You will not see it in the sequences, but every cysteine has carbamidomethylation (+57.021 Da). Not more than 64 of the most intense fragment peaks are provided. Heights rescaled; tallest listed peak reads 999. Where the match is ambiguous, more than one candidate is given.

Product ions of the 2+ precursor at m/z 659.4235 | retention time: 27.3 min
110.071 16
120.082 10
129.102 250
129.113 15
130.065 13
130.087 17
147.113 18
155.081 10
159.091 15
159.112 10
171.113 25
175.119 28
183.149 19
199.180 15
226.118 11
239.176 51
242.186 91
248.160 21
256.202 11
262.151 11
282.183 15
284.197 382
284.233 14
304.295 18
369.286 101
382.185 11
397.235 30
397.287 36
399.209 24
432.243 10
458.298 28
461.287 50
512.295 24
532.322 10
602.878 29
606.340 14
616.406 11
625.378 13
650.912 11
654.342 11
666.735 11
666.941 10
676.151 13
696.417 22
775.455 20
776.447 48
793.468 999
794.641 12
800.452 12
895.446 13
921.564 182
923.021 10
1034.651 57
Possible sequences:
* LGLLKPALIHSR, very strong, 99%
PTMs: none
Formula: C61H108N18O14
Calculated monoisotopic mass: 1316.8292 Da
Precursor error: +2.4 ppm
Matched intensity: 73%
Bond coverage: 11 of 11
Organism: Toxoplasma gondii
Observed mass: 1316.832 Da
Stretches of unproven order: none
Peaks accounted for: immonium H 110.071 | immonium R 129.113 | b2 171.113 | y1 175.119 | internal LK 242.186 | a3 256.202 | y2 262.151 | internal PAL 282.183 | b3 284.197 | y3-NH3 382.185 | y7^2+ 397.235 | y3 399.209 | y8^2+ 461.287 | y4 512.295 | internal PALIH 532.322 | y11^2+ 602.878 | y5 625.378 | precursor-NH3^2+ 650.912 | y6 696.417 | y7-H2O 775.455 | y7-NH3 776.447 | y7 793.468 | y8 921.564 | y9 1034.651

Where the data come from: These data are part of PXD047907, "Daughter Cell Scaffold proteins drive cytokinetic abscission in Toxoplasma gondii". Source species: Toxoplasma gondii GT1. The sample: material: tachyzoites. The peptides result from digestion with trypsin. Which instrument? Q Exactive.